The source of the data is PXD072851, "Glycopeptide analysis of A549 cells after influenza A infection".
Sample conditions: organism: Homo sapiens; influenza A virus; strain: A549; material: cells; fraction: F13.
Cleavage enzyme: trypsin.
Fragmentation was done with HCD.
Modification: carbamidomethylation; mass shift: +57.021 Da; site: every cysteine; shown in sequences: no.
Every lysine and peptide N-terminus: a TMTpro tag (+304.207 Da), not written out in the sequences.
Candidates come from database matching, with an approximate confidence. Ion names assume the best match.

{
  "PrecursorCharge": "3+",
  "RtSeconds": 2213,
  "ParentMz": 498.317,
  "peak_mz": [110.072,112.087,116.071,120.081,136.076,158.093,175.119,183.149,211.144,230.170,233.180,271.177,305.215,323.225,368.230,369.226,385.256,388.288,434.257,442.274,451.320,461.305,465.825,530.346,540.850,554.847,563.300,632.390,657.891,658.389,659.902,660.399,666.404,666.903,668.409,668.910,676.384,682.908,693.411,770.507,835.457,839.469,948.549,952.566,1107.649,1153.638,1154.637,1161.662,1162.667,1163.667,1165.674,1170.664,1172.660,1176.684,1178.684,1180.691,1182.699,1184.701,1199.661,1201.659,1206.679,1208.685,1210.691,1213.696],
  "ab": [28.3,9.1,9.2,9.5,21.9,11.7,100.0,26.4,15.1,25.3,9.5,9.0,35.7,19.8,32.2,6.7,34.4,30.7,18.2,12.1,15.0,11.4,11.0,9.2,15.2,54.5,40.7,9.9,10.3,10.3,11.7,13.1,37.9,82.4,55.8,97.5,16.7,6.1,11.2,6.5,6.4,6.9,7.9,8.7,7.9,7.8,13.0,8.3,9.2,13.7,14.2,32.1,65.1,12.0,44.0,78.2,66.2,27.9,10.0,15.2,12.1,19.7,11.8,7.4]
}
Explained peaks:
y1+ +R: 175.119
y3+ +PI: 385.256
y5++ +IK: 465.825
y6++ +E: 530.346
b1+ +E: 434.257
b2+ +E: 563.300
b3+ +I: 676.384
b4++ +K: 554.847
y1-NH3+: 158.093
y2-NH3+: 271.177
y3-NH3+: 368.230
immonium R-NH3: 112.087
cleaved tag: 305.215
Peptide call: EEIKPIR
Match confidence: confident, 99%
Other candidates: none in contention
Calculated monoisotopic mass: 1491.9270 Da | Cleavages seen: 5 of 6 | Protein match: Carnitine O-palmitoyltransferase 1, liver isoform (CPT1A, P50416) | Protein's organism: Homo sapiens | Stretches of unproven order: P5-I6